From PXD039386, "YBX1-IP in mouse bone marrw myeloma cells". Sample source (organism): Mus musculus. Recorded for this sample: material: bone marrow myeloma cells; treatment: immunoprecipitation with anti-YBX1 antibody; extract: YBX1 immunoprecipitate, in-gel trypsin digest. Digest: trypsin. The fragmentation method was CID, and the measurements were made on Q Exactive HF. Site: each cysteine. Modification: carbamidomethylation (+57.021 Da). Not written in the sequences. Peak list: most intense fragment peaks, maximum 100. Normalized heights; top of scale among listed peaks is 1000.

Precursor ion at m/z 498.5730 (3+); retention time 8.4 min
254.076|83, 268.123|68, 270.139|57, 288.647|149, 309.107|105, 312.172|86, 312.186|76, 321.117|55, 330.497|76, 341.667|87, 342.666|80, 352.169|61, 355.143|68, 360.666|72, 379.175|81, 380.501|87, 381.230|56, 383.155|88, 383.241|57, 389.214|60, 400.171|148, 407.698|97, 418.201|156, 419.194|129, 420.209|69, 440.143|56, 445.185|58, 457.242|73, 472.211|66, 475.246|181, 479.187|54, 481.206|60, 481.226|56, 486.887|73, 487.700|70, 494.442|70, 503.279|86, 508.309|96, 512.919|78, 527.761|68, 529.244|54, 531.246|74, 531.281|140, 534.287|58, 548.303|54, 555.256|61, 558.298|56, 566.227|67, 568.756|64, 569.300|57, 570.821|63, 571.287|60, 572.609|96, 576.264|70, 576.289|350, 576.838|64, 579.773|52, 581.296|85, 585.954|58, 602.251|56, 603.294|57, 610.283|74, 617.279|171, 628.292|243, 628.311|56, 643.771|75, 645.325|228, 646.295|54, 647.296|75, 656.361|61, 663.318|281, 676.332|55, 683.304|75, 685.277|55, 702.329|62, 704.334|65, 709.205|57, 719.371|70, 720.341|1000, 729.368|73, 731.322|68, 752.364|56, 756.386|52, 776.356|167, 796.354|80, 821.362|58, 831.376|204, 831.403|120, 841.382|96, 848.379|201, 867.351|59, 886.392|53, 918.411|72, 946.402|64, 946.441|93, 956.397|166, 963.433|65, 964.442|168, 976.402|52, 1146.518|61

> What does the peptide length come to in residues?
Number of residues: 13.

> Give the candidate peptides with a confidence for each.
KN(deam)SSINEGSTYHR
P(correct): 0.95

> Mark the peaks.
288.647: y4^2+, 312.172: y2, 379.175: b7-17^2+, 418.201: b4, 475.246: y3, 503.279: a5, 531.281: b5, 576.289: y4, 617.279: y11-17^2+, 628.292: b6-17, 645.325: b6, 646.295: y5-17, 663.318: y5, 683.304: y12^2+, 702.329: y6-18, 720.341: y6, 831.376: b8, 918.411: b9, 946.402: y8-17, 963.433: y8, 1146.518: y10-17

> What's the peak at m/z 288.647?
The peak at m/z 288.647 is y4^2+: the last 4 residues (TYHR), charge 2+.

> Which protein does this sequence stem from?
Protein phosphatase 1 regulatory subunit 12A (Ppp1r12a, Q9DBR7), residues 539 to 551.

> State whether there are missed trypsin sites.
Cleavage did not occur after K1; the total is 1.